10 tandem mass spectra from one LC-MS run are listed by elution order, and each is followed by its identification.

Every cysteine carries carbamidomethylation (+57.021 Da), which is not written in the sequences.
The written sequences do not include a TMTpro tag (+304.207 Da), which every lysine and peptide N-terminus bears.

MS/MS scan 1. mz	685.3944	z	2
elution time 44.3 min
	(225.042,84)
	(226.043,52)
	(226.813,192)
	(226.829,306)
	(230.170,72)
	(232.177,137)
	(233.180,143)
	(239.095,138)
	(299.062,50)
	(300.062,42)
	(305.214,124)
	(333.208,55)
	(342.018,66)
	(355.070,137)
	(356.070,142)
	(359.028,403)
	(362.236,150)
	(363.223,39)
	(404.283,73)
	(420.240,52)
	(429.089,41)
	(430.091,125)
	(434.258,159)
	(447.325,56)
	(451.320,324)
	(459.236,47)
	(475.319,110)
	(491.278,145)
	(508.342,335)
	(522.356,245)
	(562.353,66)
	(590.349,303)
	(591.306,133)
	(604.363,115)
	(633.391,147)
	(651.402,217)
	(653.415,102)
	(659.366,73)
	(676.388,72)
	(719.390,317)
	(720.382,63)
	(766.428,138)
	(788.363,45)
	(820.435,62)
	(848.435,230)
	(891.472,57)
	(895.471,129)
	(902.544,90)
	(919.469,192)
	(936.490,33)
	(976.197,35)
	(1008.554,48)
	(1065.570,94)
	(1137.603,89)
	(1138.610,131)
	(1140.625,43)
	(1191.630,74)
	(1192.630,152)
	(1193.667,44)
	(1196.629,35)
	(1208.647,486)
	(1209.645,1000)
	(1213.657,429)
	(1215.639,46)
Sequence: GIEDEAK
Conf.: 99%
Theoretical neutral mass: 1368.7746 Da
Peak assignments: [(451.32, "y1+"), (719.39, "b4+"), (522.36, "y2+"), (848.44, "b5+"), (651.40, "y3+"), (919.47, "b6+"), (362.24, "b1+"), (633.39, "y3-H2O+"), (766.43, "y4+"), (895.47, "y5+"), (305.21, "tag ion"), (604.36, "b3+"), (475.32, "b2+"), (676.39, "prec-H2O++"), (820.44, "a5+"), (891.47, "a6+"), (447.33, "a2+"), (1008.55, "y6+")]

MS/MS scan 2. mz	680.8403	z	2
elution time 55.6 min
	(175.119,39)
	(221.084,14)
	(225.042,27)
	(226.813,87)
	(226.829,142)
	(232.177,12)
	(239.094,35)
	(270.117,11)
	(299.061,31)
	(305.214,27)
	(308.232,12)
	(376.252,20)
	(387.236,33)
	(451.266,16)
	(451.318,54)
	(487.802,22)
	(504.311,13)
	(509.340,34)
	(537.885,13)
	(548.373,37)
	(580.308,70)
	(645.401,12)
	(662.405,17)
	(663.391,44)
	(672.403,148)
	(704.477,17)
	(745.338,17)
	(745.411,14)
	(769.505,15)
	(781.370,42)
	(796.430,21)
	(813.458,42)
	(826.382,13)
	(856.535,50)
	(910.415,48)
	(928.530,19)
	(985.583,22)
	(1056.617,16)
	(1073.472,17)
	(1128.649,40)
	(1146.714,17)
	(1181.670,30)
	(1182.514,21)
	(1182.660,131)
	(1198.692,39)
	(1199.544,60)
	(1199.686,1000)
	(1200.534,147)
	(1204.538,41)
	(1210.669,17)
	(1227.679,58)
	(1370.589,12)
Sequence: TEMDEYIR
Conf.: 90%
Theoretical neutral mass: 1359.6665 Da
Peak assignments: [(580.31, "y4+"), (910.42, "b5+"), (781.37, "b4+"), (175.12, "y1+"), (305.21, "tag ion"), (1073.47, "b6+"), (451.27, "y3+"), (826.38, "y6+")]

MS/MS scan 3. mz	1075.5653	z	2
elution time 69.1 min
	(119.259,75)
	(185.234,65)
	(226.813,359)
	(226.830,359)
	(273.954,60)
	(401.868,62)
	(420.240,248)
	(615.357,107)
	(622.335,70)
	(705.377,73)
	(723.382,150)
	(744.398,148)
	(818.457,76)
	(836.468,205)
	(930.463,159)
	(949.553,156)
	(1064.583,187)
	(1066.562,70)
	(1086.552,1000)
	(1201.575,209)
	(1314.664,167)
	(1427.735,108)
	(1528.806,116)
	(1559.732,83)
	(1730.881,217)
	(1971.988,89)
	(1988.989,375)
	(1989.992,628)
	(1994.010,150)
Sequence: DTTTIIDGVGEEAAIQGR
Conf.: 99%
Theoretical neutral mass: 2149.1187 Da
Peak assignments: [(1086.55, "y11+"), (420.24, "b1+"), (1730.88, "y17+"), (1201.58, "y12+"), (836.47, "b5+"), (1064.58, "b7+"), (1314.66, "y13+"), (930.46, "y9+"), (949.55, "b6+"), (723.38, "b4+"), (744.40, "y7+"), (1528.81, "y15+"), (1427.74, "y14+"), (615.36, "y6+"), (818.46, "b5-H2O+"), (705.38, "b4-H2O+"), (1066.56, "prec-H2O++"), (622.34, "b3+")]

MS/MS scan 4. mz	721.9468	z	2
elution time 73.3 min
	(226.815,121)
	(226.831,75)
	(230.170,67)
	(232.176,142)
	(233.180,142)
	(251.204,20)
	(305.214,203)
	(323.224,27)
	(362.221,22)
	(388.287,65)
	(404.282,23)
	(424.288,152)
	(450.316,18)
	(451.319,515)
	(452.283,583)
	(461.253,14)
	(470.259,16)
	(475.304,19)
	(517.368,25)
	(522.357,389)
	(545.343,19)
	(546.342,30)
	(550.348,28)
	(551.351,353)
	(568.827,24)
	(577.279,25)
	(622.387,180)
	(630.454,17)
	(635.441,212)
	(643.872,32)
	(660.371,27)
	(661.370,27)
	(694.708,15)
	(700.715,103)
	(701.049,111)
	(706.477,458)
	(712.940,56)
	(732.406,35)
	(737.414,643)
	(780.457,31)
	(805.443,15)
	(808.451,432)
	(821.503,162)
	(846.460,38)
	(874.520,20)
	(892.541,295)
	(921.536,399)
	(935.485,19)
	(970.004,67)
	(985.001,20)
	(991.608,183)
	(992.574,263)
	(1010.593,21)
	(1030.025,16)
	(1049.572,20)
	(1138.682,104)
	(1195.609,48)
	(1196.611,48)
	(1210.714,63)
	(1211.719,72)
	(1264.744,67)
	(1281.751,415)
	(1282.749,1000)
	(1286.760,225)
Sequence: FVADALAK
Conf.: 99%
Theoretical neutral mass: 1441.8790 Da
Peak assignments: [(737.41, "b4+"), (452.28, "b1+"), (451.32, "y1+"), (706.48, "y4+"), (808.45, "b5+"), (921.54, "b6+"), (522.36, "y2+"), (551.35, "b2+"), (892.54, "y6+"), (992.57, "b7+"), (635.44, "y3+"), (305.21, "tag ion"), (991.61, "y7+"), (622.39, "b3+"), (821.50, "y5+"), (424.29, "a1+"), (712.94, "prec-H2O++"), (780.46, "a5+")]

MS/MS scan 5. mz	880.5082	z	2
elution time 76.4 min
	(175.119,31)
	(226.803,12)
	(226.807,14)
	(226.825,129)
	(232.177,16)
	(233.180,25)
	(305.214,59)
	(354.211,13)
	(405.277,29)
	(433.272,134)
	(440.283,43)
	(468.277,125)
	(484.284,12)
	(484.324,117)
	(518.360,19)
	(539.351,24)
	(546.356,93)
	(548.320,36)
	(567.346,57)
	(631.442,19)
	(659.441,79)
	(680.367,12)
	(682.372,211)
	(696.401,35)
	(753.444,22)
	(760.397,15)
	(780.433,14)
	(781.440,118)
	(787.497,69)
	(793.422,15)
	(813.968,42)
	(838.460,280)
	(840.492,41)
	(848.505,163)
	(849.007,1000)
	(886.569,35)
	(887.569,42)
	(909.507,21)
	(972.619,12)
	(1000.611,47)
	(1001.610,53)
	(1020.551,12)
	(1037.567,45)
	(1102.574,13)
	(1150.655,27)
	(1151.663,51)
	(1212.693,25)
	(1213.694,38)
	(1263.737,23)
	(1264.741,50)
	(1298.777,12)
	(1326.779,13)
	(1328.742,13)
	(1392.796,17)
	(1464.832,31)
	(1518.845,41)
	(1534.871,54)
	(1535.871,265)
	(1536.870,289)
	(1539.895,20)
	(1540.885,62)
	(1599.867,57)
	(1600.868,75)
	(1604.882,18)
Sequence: QLIQVNPDILM[Oxidation]R
Conf.: 90%
Theoretical neutral mass: 1758.9987 Da
Peak assignments: [(848.51, "prec-CH4SO++"), (433.27, "b1+"), (484.32, "y4-CH4SO+"), (546.36, "b2+"), (659.44, "b3+"), (787.50, "b4+"), (305.21, "tag ion"), (1001.61, "b6+ 13C"), (1000.61, "b6+"), (1037.57, "y9-CH4SO+"), (548.32, "y4+"), (696.40, "y6-CH4SO+"), (886.57, "b5+"), (175.12, "y1+"), (405.28, "a1+"), (1150.66, "y10-CH4SO+"), (1212.69, "b8+"), (1263.74, "y11-CH4SO+"), (909.51, "y8-CH4SO+"), (631.44, "a3+"), (518.36, "a2+"), (760.40, "y6+"), (972.62, "a6+")]

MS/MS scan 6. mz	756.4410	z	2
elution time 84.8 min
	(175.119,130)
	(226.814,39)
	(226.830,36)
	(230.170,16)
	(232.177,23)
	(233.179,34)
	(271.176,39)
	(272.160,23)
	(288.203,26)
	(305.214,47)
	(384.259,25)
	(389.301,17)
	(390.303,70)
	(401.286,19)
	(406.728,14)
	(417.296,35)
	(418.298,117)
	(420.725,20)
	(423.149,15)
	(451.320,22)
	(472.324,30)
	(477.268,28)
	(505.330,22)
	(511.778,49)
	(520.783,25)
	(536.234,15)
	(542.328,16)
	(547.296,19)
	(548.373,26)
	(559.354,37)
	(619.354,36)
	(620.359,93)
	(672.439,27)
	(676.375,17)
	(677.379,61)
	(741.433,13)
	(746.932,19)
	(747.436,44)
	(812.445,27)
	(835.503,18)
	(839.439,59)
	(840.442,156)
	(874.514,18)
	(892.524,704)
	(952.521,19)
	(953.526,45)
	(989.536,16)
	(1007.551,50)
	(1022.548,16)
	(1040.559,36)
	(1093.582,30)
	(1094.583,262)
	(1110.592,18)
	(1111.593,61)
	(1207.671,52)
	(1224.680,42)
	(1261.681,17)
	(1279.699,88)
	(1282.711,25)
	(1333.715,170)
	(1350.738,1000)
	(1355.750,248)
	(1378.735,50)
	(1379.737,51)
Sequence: ISDGYISALLR
Conf.: 99%
Theoretical neutral mass: 1510.8680 Da
Peak assignments: [(892.52, "y8+"), (1094.58, "y10+"), (840.44, "b5+"), (175.12, "y1+"), (418.30, "b1+"), (620.36, "b3+"), (390.30, "a1+"), (1111.59, "b8+"), (677.38, "b4+"), (1007.55, "y9+"), (305.21, "tag ion"), (953.53, "b6+"), (747.44, "prec-H2O++"), (1224.68, "b9+"), (271.18, "y2-NH3+"), (559.35, "y5+"), (1040.56, "b7+"), (472.32, "y4+"), (1093.58, "b8-H2O+"), (672.44, "y6+"), (812.45, "a5+"), (288.20, "y2+"), (384.26, "y3-NH3+"), (272.16, "internal ISA"), (505.33, "b2+"), (401.29, "y3+"), (874.51, "y8-H2O+"), (835.50, "y7+"), (989.54, "y9-H2O+"), (1022.55, "b7-H2O+"), (542.33, "y5-NH3+"), (423.15, "internal SDGY")]

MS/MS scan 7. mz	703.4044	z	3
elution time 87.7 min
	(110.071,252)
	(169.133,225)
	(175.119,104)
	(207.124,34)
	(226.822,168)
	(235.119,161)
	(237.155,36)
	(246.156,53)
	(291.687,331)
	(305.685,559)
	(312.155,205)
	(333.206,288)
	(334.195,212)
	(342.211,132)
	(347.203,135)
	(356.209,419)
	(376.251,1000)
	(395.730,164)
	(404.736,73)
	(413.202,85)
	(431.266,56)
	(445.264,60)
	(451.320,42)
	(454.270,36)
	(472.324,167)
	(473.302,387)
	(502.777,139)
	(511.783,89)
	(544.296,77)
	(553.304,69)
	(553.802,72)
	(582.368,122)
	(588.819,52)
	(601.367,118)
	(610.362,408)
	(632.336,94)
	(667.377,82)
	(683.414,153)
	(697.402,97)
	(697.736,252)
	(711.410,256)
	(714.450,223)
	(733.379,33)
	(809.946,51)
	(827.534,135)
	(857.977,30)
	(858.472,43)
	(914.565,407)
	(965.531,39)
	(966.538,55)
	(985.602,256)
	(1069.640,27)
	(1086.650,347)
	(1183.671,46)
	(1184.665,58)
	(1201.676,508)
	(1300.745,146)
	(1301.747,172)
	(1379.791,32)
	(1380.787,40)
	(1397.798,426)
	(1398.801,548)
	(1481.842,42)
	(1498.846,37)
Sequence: APHTPVDTASLLELLAR
Conf.: 99%
Theoretical neutral mass: 2107.1962 Da
Peak assignments: [(376.25, "b1+"), (305.69, "b3++"), (1398.80, "y13+ 13C"), (1201.68, "y11+"), (1397.80, "y13+"), (356.21, "b4++"), (610.36, "b3+"), (914.57, "y8+"), (473.30, "b2+"), (1086.65, "y10+"), (985.60, "y9+"), (711.41, "b4+"), (697.74, "prec-NH3+++"), (110.07, "imm. H"), (714.45, "y6+"), (312.16, "internal PVD"), (1301.75, "y12+ 13C"), (472.32, "y4+"), (395.73, "b5-H2O++"), (235.12, "internal PH"), (683.41, "a4+"), (1300.75, "y12+"), (502.78, "b7-H2O++"), (347.20, "b4-H2O++"), (827.53, "y7+"), (342.21, "y3-NH3+"), (582.37, "a3+"), (601.37, "y5+"), (175.12, "y1+"), (697.40, "prec-H2O+++"), (632.34, "b10-H2O++"), (511.78, "b7++"), (413.20, "internal TPVD"), (404.74, "b5++"), (553.80, "b8-H2O++ 13C"), (553.30, "b8-H2O++"), (445.26, "b6-H2O++"), (1184.67, "y11-H2O+ 13C"), (246.16, "y2+"), (588.82, "b9-H2O++"), (809.95, "b13-H2O++"), (1183.67, "y11-H2O+"), (858.47, "y16-NH3++"), (1380.79, "y13-H2O+ 13C"), (1498.85, "y14+"), (454.27, "b6++"), (207.12, "internal PH-CO"), (1379.79, "y13-H2O+"), (857.98, "y16-H2O++")]

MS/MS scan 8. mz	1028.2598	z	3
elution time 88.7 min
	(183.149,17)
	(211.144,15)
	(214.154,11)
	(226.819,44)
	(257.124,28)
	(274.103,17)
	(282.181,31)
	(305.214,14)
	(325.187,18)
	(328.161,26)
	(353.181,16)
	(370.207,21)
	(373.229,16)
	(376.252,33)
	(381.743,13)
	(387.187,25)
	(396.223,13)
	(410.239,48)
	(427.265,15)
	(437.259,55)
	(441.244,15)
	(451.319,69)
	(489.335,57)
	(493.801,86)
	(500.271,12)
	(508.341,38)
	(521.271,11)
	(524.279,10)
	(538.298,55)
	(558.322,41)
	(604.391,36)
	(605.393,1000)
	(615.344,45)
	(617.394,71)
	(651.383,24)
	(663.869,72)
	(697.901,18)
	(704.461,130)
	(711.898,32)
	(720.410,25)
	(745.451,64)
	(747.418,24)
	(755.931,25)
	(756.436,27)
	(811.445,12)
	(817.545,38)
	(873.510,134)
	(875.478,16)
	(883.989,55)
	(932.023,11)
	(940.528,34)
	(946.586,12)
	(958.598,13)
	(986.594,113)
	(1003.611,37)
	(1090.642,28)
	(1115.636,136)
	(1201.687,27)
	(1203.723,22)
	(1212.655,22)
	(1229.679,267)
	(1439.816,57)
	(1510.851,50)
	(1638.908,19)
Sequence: AIQQQIENPLAQQILSGELVPGK
Conf.: 99%
Theoretical neutral mass: 3081.7683 Da
Peak assignments: [(605.39, "y3+"), (1229.68, "b8+"), (1115.64, "b7+"), (873.51, "b5+"), (704.46, "y4+"), (986.59, "b6+"), (617.39, "b3+"), (451.32, "y1+"), (745.45, "b4+"), (1439.82, "b10+"), (489.34, "b2+"), (538.30, "internal PLAQQ"), (1510.85, "b11+"), (410.24, "internal PLAQ"), (817.55, "y5+"), (508.34, "y2+"), (1003.61, "y7+"), (376.25, "b1+"), (282.18, "internal PLA"), (1090.64, "y8+"), (257.12, "internal QQ"), (1201.69, "a8+"), (328.16, "internal AQQ"), (387.19, "internal LSGE"), (651.38, "internal PLAQQI"), (1212.66, "b8-NH3+"), (1203.72, "y9+"), (370.21, "internal IQQ"), (1638.91, "b12+"), (325.19, "internal NPL"), (183.15, "internal PL-CO"), (274.10, "internal SGE"), (441.24, "internal LAQQ"), (211.14, "internal PL"), (305.21, "tag ion"), (958.60, "a6+"), (396.22, "internal NPLA"), (946.59, "y6+")]

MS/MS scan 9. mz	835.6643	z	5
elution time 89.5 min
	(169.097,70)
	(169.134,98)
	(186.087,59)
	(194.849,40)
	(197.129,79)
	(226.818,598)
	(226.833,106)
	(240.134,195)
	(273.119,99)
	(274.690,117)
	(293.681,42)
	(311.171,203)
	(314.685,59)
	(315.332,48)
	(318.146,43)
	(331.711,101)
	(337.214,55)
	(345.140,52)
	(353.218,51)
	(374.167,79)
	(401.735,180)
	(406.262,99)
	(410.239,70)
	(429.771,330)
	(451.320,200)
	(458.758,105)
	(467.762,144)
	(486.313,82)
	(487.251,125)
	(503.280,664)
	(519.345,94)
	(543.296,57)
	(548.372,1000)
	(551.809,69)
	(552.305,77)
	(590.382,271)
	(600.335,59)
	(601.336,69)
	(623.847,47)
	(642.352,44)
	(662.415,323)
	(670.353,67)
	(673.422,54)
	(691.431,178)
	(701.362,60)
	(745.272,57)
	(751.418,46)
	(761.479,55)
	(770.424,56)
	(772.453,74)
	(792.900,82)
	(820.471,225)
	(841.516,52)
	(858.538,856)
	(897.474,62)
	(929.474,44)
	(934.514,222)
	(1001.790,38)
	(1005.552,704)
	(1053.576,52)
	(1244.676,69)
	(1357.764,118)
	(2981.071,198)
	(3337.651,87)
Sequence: TIATENAPAAIGPYVQGVDLGNM[Oxidation]IITSGQIPVNPK
Conf.: 90%
Theoretical neutral mass: 4173.2641 Da
Peak assignments: [(548.37, "y2+"), (858.54, "y5+"), (1005.55, "b7+"), (429.77, "y5++"), (662.42, "y3+"), (590.38, "b3+"), (820.47, "b5+"), (934.51, "b6+"), (311.17, "internal PVN"), (451.32, "y1+"), (240.13, "internal APA"), (691.43, "b4+"), (1357.76, "b11+"), (274.69, "y2++"), (331.71, "y3++"), (273.12, "internal SGQ"), (406.26, "b1+"), (169.13, "internal PV-CO"), (519.35, "b2+"), (486.31, "y6++"), (374.17, "internal TSGQ"), (197.13, "internal PV"), (169.10, "internal AP"), (410.24, "internal PAAIG"), (1244.68, "b10+"), (186.09, "internal NA"), (761.48, "y4+"), (673.42, "b4-H2O+"), (841.52, "y5-NH3+"), (345.14, "internal TEN"), (353.22, "internal PAAI"), (318.15, "internal GPY")]

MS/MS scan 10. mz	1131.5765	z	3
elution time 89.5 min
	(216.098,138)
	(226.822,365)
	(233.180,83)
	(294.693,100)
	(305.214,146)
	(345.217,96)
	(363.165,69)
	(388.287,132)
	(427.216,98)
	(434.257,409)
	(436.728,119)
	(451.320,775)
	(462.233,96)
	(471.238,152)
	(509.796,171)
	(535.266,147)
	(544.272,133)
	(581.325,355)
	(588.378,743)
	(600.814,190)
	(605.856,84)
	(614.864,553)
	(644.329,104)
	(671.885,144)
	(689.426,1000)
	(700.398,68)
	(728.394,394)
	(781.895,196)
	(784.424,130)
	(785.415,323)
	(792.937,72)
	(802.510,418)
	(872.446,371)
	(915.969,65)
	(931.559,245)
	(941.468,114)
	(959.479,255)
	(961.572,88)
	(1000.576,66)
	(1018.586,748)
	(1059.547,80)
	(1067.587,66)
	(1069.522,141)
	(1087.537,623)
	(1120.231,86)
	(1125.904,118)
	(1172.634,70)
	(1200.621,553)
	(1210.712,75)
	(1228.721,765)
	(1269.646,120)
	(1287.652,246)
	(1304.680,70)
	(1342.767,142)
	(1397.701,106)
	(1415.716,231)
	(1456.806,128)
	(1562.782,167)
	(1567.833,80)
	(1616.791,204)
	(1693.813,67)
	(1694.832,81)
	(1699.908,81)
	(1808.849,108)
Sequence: EFFGSSQLSQFMDQNNPLSEITHK
Conf.: 99%
Theoretical neutral mass: 3391.7004 Da
Peak assignments: [(689.43, "y3+"), (451.32, "y1+"), (1228.72, "y8+"), (1018.59, "y6+"), (588.38, "y2+"), (1087.54, "b7+"), (614.86, "y8++"), (1200.62, "b8+"), (802.51, "y4+"), (434.26, "b1+"), (728.39, "b3+"), (872.45, "b5+"), (581.33, "b2+"), (785.42, "b4+"), (959.48, "b6+"), (1287.65, "b9+"), (931.56, "y5+"), (1415.72, "b10+"), (509.80, "y6++"), (1562.78, "b11+"), (305.21, "tag ion"), (671.89, "y9++"), (1342.77, "y9+"), (1069.52, "b7-H2O+"), (216.10, "internal SQ"), (784.42, "y11-NH3++"), (1456.81, "y10+"), (1269.65, "b9-H2O+"), (1125.90, "prec-NH3+++"), (941.47, "b6-H2O+"), (1808.85, "b13+"), (1397.70, "b10-H2O+"), (294.69, "y2++"), (427.22, "internal PLSE"), (345.22, "y3++"), (605.86, "y8-H2O++"), (1567.83, "y11-NH3+"), (1059.55, "a7+"), (1210.71, "y8-H2O+"), (792.94, "y11++"), (1172.63, "a8+"), (363.17, "internal SQF"), (700.40, "a3+"), (1693.81, "b12+"), (1000.58, "y6-H2O+"), (915.97, "y13++")]

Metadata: Proteolysis was carried out with trypsin. The mass spectrometer used for acquisition was Orbitrap Fusion Lumos.